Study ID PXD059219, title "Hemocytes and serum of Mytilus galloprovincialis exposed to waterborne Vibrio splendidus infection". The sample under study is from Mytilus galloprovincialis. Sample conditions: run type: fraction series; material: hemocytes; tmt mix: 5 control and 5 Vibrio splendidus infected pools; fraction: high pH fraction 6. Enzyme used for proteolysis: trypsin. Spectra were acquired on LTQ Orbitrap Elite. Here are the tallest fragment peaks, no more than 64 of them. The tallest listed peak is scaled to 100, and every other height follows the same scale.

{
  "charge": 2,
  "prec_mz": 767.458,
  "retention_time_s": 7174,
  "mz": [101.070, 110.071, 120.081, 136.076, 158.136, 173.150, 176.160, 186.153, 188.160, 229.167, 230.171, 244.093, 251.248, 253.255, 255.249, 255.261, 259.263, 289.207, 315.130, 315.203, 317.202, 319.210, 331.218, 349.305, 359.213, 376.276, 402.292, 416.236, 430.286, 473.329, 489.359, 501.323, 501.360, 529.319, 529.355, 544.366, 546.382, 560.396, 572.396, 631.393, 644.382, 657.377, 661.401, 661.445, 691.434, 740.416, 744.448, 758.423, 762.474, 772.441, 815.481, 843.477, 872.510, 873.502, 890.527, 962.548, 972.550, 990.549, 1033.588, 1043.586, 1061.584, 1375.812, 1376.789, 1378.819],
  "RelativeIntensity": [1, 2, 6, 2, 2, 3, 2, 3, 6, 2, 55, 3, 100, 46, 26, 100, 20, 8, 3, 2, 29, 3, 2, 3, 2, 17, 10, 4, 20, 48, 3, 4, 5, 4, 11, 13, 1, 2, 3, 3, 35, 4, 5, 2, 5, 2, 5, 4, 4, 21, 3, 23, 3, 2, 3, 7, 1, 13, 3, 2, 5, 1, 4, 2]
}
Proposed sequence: (tmt)-SLVDQAFAPK(tmt) (99%)
Modified residues: a TMT 6/10/11-plex tag on the N-terminus and a TMT 6/10/11-plex tag on K10 | Molecular formula: C65[13C]8H118N14[15N]2O19 | Calculated mass: 1532.8968 Da | Cleavages seen: 9 of 9 | Observed mass: 1532.901 Da | Stretches of unproven order: none
Matched peaks:
| m/z | ion |
|---|---|
| 376.276 | y1 |
| 473.329 | y2 |
| 544.366 | y3 |
| 691.434 | y4 |
| 762.474 | y5 |
| 890.527 | y6 |
| 317.202 | b1 |
| 430.286 | b2 |
| 529.355 | b3 |
| 644.382 | b4 |
| 772.441 | b5 |
| 843.477 | b6 |
| 990.549 | b7 |
| 1061.584 | b8 |
| 873.502 | y6-NH3 |
| 289.207 | a1 |
| 402.292 | a2 |
| 501.360 | a3 |
| 744.448 | a5 |
| 815.481 | a6 |
| 962.548 | a7 |
| 1033.588 | a8 |
| 315.130 | DQA internal |
| 101.070 | imm Q |
| 120.081 | imm F |
| 230.171 | whole tag |
Likely also present: (tmt)-EGIQTITALK(tmt) (2+, m/z 766.48): b2 416.236, y2 489.359, b3 529.319, y3 560.396, b4 657.377, y4 661.445, b5 758.423